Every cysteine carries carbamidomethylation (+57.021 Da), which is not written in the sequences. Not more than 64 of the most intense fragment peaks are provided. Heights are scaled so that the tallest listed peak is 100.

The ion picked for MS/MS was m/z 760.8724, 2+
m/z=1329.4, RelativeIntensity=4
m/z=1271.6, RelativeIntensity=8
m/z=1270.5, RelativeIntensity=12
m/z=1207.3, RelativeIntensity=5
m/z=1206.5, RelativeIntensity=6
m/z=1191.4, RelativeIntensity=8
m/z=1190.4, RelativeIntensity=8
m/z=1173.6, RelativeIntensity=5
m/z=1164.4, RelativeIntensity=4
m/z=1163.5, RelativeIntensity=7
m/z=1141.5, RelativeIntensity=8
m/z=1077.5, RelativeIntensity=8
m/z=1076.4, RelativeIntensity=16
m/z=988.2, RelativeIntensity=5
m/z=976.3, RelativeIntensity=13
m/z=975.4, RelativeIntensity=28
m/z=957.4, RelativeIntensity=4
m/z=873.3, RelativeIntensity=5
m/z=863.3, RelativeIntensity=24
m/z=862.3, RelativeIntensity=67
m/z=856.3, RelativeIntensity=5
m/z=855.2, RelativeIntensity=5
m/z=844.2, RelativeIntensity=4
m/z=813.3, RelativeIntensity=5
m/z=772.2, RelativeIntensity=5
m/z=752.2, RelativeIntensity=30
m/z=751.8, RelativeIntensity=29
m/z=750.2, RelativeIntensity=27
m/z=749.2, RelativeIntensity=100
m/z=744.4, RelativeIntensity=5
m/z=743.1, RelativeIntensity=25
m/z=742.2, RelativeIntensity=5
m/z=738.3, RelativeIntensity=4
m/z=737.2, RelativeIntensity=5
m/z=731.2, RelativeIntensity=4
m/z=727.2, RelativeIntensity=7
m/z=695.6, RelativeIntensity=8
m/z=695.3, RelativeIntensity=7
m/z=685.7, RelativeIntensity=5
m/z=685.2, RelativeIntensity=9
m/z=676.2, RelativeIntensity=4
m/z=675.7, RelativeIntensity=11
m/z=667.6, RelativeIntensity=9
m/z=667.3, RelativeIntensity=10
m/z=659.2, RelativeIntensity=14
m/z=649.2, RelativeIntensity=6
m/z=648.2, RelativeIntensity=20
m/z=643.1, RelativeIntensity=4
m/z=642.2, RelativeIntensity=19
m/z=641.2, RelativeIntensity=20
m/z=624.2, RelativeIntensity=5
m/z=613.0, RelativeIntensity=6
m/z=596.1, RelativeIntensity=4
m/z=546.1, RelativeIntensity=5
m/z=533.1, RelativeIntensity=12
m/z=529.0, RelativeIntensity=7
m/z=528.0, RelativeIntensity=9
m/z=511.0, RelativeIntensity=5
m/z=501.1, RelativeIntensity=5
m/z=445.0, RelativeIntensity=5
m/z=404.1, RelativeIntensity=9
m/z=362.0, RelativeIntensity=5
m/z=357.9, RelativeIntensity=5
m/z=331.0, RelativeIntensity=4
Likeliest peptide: IGCNTLITDESAAR (very strong)
Elemental formula: C61H105N19O24S; Backbone bonds with an ion: 9 of 13; Order not fixed by the main ion series: I1-G2, S11-R14
Annotated peaks:
404.1: y4
533.1: y5
648.2: y6
749.2: y7
862.3: y8
975.4: y9
1076.4: y10
1190.4: y11
675.7: y12 2+
331.0: b3
445.0: b4
546.1: b5
659.2: b6
772.2: b7
873.3: b8
988.2: b9
731.2: y7-H2O
844.2: y8-H2O
957.4: y9-H2O
528.0: b5-H2O
641.2: b6-H2O
855.2: b8-H2O
856.3: b8-NH3
1329.4: b13-NH3
752.2: prec-H2O 2+
649.2: y6 isotope
750.2: y7 isotope
863.3: y8 isotope
976.3: y9 isotope
1077.5: y10 isotope

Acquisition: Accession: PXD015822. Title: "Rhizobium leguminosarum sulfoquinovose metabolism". The sample comes from Rhizobium cf. leguminosarum. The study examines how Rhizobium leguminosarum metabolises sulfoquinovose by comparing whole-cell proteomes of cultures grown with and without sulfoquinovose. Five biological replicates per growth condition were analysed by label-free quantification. Enzymatic digestion was performed using trypsin. The spectra come from LTQ Orbitrap Elite, and fragmentation was by CID. MS2 resolution: low (0.5 m/z tolerance).